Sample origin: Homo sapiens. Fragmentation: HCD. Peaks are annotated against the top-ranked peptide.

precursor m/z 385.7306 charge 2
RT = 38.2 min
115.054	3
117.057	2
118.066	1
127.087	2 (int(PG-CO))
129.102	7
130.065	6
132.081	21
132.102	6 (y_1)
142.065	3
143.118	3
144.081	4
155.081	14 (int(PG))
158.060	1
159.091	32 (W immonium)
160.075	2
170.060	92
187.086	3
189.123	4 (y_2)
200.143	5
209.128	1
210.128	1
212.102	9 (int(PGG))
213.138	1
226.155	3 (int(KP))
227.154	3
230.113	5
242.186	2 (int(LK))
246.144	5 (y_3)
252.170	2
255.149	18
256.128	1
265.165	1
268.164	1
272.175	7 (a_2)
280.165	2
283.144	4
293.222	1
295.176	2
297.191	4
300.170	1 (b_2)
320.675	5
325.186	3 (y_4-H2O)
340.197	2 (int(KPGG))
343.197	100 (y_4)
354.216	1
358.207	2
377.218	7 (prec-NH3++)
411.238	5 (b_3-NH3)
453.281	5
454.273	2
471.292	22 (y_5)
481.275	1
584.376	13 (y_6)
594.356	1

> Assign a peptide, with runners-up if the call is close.
WLKPGGL
Probability: 0.99
Not ruled out: n/a

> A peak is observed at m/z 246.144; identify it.
It is y_3 at m/z 246.144: the last 3 residues (GGL), charge 1+.